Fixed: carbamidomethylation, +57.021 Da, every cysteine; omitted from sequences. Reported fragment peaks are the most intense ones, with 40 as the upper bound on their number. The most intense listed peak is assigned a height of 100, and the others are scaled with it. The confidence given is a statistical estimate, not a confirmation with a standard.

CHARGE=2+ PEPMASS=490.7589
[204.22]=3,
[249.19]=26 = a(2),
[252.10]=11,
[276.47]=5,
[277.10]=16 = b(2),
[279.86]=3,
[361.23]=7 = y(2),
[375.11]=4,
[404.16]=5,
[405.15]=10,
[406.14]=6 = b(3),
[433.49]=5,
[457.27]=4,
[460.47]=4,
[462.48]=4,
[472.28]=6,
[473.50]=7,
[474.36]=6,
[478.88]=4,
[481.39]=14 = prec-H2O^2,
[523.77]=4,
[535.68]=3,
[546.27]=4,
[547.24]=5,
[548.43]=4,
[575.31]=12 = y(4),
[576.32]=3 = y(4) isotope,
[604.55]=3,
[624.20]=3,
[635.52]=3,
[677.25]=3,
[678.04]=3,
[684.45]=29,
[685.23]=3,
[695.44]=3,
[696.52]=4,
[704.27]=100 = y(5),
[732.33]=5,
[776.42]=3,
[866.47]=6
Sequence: YIEDVWR
Match confidence: probable
Could also be: n/a
Modifications: none
Chemical formula: C46H65N11O13
Precursor mass error: +27.4 ppm
Share of listed intensity explained: 52%
Cleavages seen: 3 of 6

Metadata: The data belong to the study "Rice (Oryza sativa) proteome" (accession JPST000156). Sample organism: Oryza sativa. Sample conditions: material: undifferentiated cultured cells; extract: tryptic digest; fraction: SCX fraction 5. The peptides result from digestion with trypsin. Instrument | LTQ Orbitrap. Low-resolution MS/MS; allow 0.5 m/z on fragment masses.